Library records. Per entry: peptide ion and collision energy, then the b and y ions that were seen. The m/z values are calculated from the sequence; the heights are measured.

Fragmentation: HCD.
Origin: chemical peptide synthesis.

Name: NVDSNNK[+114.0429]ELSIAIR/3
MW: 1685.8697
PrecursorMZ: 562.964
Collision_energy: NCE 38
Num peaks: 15
175.119 31 y(1)
214.119 14 b(2)
288.203 12 y(2)
329.146 3 b(3)
359.240 48 y(3)
472.324 31 y(4)
522.314 4 y(8)++
559.356 100 y(5)
579.336 3 y(9)++
644.263 3 b(6)
672.440 78 y(6)
801.483 80 y(7)
1015.444 1 b(8)
1043.621 12 y(8)
1157.664 6 y(9)

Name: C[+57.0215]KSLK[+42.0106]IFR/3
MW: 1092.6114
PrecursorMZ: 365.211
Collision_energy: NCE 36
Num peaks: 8
175.119 97 y(1)
289.133 36 b(2)
322.187 100 y(2)
376.165 34 b(3)
435.271 98 y(3)
489.249 17 b(4)
605.377 7 y(4)
805.493 5 y(6)

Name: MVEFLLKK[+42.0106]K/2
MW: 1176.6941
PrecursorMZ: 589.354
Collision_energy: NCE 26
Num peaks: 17
147.113 38 y(1)
231.116 74 b(2)
317.218 44 y(2)
360.159 38 b(3)
409.779 9 y(6)++
445.313 20 y(3)
474.300 78 y(7)++
507.227 10 b(4)
523.834 38 y(8)++
558.397 47 y(4)
620.311 6 b(5)
671.481 45 y(5)
733.395 8 b(6)
818.550 59 y(6)
947.592 100 y(7)
1031.596 22 b(8)
1046.661 18 y(8)

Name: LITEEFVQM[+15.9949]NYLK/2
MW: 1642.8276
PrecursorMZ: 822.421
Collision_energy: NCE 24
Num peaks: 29
147.113 39 y(1)
227.175 74 b(2)
260.197 48 y(2)
328.223 28 b(3)
406.702 2 y(6)++
423.260 19 y(3)
457.266 15 b(4)
529.771 3 y(8)++
537.303 24 y(4)
586.308 24 b(5)
594.292 10 y(9)++
658.813 3 y(10)++
684.339 38 y(5)
709.337 52 y(11)++
733.377 25 b(6)
765.879 4 y(12)++
812.397 93 y(6)
832.445 18 b(7)
911.466 73 y(7)
960.504 8 b(8)
1058.534 89 y(8)
1107.539 9 b(9)
1187.577 62 y(9)
1221.582 6 b(10)
1316.619 33 y(10)
1384.645 16 b(11)
1417.667 100 y(11)
1497.729 7 b(12)
1530.751 2 y(12)

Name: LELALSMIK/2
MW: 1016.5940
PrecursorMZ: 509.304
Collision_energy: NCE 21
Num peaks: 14
147.113 4 y(1)
243.134 76 b(2)
260.197 1 y(2)
356.218 13 b(3)
388.241 6 y(7)++
427.255 6 b(4)
478.269 8 y(4)
540.339 2 b(5)
591.353 14 y(5)
662.391 28 y(6)
758.412 2 b(7)
775.475 100 y(7)
871.496 2 b(8)
904.517 13 y(8)

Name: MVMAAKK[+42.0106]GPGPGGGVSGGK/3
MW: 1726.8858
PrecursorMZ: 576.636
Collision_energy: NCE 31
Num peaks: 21
147.113 3 y(1)
231.116 37 b(2)
261.156 5 y(3)
348.188 6 y(4)
358.190 9 y(9)++
362.157 6 b(3)
433.194 2 b(4)
435.227 3 y(11)++
548.791 3 y(13)++
561.299 5 y(7)
612.838 20 y(14)++
618.321 6 y(8)
648.357 45 y(15)++
683.875 50 y(16)++
715.373 18 y(9)
749.396 100 y(17)++
772.395 8 y(10)
798.930 16 y(18)++
869.448 21 y(11)
926.469 35 y(12)
1096.575 15 y(13)

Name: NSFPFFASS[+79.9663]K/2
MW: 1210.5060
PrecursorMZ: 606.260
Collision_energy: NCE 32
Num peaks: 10
147.113 66 y(1)
202.082 75 b(2)
314.111 20 y(2)
349.151 87 b(3)
401.143 13 y(3)
432.189 18 y(7)++
472.180 12 y(4)
619.249 12 y(5)
863.370 100 y(7)
1097.470 14 y(9)

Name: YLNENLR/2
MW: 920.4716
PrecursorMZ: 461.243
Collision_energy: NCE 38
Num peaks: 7
175.119 26 y(1)
277.155 4 b(2)
288.203 6 y(2)
402.246 15 y(3)
531.289 15 y(4)
645.331 100 y(5)
758.416 35 y(6)

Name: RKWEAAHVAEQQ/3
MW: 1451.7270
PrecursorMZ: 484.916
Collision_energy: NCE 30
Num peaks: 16
147.076 44 y(1)
236.145 1 b(3)++
275.135 1 y(2)
285.203 1 b(2)
300.666 1 b(4)++
440.233 100 b(7)++
489.767 74 b(8)++
525.286 61 b(9)++
589.807 75 b(10)++
600.325 3 b(4)
653.836 43 b(11)++
671.362 2 b(5)
742.399 6 b(6)
879.458 7 b(7)
978.527 4 b(8)
1178.607 1 b(10)